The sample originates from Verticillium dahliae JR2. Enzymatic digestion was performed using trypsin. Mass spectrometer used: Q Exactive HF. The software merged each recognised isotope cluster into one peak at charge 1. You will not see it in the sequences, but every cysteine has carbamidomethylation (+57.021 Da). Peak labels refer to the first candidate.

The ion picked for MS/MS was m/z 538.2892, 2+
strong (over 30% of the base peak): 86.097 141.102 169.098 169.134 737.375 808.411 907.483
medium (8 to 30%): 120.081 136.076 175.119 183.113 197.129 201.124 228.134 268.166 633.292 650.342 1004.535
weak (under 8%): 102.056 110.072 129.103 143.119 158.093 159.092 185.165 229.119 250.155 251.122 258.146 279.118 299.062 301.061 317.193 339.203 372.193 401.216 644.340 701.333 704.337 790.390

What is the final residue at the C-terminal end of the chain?
That is arginine (R).

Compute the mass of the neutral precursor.
Taking the proton mass 1.00728 off the m/z and then multiplying by 2 gives 1074.564 Da.

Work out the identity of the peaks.
175.119 [y1], 317.193 [y3], 650.342 [y5], 737.375 [y6], 808.411 [y7], 907.483 [y8], 1004.535 [y9], 169.098 [b2], 268.166 [b3], 339.203 [b4], 158.093 [y1-NH3], 250.155 [b3-H2O], 141.102 [a2], 169.134 [internal-PV-CO], 197.129 [internal-PV], 258.146 [internal-VAS], 120.081 [immonium F], 159.092 [immonium W]

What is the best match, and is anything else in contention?
APVASFWAAR (confident, 99%)

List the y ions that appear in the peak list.
y1, y3, y5, y6, y7, y8 and y9.

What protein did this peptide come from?
BTB domain-containing protein (VDGE_03691, A0A444RKM6), residues 219 to 228; number of other genes with the same peptide: 1.